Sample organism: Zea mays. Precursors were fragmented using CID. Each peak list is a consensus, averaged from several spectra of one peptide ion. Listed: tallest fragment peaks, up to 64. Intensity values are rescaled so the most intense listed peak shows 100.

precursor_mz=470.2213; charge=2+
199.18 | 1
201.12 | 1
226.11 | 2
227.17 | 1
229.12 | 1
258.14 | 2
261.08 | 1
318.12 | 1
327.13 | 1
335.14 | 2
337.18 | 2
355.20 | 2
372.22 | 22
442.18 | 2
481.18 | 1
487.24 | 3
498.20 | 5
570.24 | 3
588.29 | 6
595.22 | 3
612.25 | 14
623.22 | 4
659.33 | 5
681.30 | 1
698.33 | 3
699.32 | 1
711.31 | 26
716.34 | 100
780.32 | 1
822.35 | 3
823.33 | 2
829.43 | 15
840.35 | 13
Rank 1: VEVNYC[Carbamidomethyl]R [confident, 99%]
Modifications: carbamidomethylation on C6; Share of listed intensity explained: 29%; Cleavages seen: 5 of 6; Residues the ladder does not order: C6-R7
Labelled peaks:
- y5, 711.31
- y4, 612.25
- y6, 840.35
- y3, 498.20
- y4-NH3, 595.22
- y6-H2O, 822.35
- y6-NH3, 823.33
- y2, 335.14
- y2-NH3, 318.12
- a2, 201.12
- b2, 229.12
- y3-NH3, 481.18